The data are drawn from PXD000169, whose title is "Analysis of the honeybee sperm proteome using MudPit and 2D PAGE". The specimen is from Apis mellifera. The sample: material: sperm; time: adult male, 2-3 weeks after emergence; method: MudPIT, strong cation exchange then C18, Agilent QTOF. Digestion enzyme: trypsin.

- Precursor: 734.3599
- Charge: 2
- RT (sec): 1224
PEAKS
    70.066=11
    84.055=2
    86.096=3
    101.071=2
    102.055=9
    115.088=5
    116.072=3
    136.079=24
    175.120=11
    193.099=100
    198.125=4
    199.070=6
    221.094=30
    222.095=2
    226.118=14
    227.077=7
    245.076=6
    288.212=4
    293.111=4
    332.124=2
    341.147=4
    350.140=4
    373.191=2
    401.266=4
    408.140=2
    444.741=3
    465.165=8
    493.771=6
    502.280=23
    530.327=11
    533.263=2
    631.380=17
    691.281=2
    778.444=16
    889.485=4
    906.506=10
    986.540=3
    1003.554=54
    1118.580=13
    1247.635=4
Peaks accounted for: 175.120 y1 | 288.212 y2 | 530.327 y4 | 631.380 y5 | 778.444 y6 | 906.506 y7 | 1003.554 y8 | 502.280 y8^2 | 1118.580 y9 | 1247.635 y10 | 221.094 b2 | 350.140 b3 | 465.165 b4 | 889.485 y7-NH3 | 444.741 y7-H2O^2 | 986.540 y8-NH3 | 493.771 y8-NH3^2 | 332.124 b3-H2O | 193.099 a2 | 198.125 internal PQ-CO | 226.118 internal PQ | 245.076 internal ED | 293.111 internal YE | 341.147 internal DPQ | 373.191 internal PQF | 408.140 internal YED | 70.066 imm(P) | 86.096 imm(L/I) | 101.071 imm(Q) | 102.055 imm(E) | 136.079 imm(Y) | 222.095 b2 13C
Sequences that fit:
  GYEDPQFTELLR (prob. 0.99)
Modifications: none
Elemental formula: C66H98N16O22
Theoretical neutral mass: 1466.7042 Da
Precursor error: +0.7 ppm
Intensity explained: 93%
Bond coverage: 9 of 11
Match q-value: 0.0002
Species: Apis mellifera
Neutral mass: 1466.705 Da
Termini: one end was not made by the enzyme